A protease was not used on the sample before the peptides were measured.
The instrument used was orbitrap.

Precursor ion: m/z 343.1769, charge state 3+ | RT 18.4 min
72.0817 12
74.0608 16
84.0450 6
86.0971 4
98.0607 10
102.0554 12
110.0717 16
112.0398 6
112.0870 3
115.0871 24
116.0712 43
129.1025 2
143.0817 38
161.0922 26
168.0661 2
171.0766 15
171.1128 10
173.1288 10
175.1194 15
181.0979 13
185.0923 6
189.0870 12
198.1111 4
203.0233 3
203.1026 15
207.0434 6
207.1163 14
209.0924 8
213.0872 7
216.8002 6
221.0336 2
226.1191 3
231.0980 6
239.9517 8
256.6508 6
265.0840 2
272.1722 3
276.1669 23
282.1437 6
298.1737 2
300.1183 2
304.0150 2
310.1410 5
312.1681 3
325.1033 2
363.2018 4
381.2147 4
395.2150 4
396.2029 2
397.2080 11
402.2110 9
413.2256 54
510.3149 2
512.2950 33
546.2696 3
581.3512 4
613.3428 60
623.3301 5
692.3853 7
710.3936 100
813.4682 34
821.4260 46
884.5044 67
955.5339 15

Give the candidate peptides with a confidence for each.
STEPTVHTR
Probability correct: 99%
Alternative assignments: none in contention

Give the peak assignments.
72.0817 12 imm(V)
74.0608 16 imm(T)
84.0450 6 imm(E-H2O)
86.0971 4 unassigned
98.0607 10 unassigned
102.0554 12 imm(E)
110.0717 16 imm(H)
112.0398 6 unassigned
112.0870 3 imm(R-NH3)
115.0871 24 unassigned
116.0712 43 unassigned
129.1025 2 unassigned
143.0817 38 unassigned
161.0922 26 a2
168.0661 2 unassigned
171.0766 15 b2-H2O
171.1128 10 unassigned
173.1288 10 unassigned
175.1194 15 y1
181.0979 13 unassigned
185.0923 6 unassigned
189.0870 12 b2
198.1111 4 y3-H2O++
203.0233 3 unassigned
203.1026 15 internal TE-CO
207.0434 6 unassigned
207.1163 14 y3++
209.0924 8 unassigned
213.0872 7 internal TE-H2O
216.8002 6 unassigned
221.0336 2 unassigned
226.1191 3 unassigned
231.0980 6 internal TE
239.9517 8 unassigned
256.6508 6 y4++
265.0840 2 unassigned
272.1722 3 unassigned
276.1669 23 y2
282.1437 6 unassigned
298.1737 2 internal PTV
300.1183 2 b3-H2O
304.0150 2 unassigned
310.1410 5 unassigned
312.1681 3 unassigned
325.1033 2 unassigned
363.2018 4 unassigned
381.2147 4 unassigned
395.2150 4 y3-H2O
396.2029 2 y3-NH3
397.2080 11 unassigned
402.2110 9 unassigned
413.2256 54 y3
510.3149 2 unassigned
512.2950 33 y4
546.2696 3 unassigned
581.3512 4 unassigned
613.3428 60 y5
623.3301 5 unassigned
692.3853 7 y6-H2O
710.3936 100 y6
813.4682 34 unassigned
821.4260 46 y7-H2O
884.5044 67 unassigned
955.5339 15 unassigned

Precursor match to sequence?
Using the theoretical m/z of 343.1771, one obtains an error of -0.5 ppm.

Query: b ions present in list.
b2.

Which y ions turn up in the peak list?
y1, y2, y3, y4, y5 and y6.